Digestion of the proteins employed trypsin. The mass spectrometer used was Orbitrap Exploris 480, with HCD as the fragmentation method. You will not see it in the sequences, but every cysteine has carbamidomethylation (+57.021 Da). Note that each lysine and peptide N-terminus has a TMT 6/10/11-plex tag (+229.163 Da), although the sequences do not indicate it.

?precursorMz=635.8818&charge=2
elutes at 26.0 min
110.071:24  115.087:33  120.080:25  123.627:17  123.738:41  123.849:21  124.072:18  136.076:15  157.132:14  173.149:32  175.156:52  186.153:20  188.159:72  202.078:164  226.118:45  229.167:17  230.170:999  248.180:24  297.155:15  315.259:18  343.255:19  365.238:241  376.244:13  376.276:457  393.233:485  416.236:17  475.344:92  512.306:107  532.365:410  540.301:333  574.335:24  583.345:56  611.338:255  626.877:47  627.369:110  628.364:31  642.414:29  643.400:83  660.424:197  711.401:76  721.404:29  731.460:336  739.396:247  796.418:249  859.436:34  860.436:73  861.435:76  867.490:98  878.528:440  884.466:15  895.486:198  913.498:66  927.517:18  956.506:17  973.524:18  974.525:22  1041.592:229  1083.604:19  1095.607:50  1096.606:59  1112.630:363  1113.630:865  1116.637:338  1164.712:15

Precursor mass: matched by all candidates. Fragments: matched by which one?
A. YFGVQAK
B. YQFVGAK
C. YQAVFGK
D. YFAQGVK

D: YFAQGVK.

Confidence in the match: firm, 99%
Annotation:
- 376.276: y1
- 475.344: y2
- 532.365: y3
- 660.424: y4
- 731.460: y5
- 878.528: y6
- 393.233: b1
- 540.301: b2
- 611.338: b3
- 739.396: b4
- 796.418: b5
- 895.486: b6
- 642.414: y4-H2O
- 643.400: y4-NH3
- 365.238: a1
- 512.306: a2
- 583.345: a3
- 711.401: a4
- 867.490: a6
- 626.877: precursor-H2O 2+
- 627.369: precursor-NH3 2+
- 120.080: immonium F
- 136.076: immonium Y
- 230.170: cleaved tag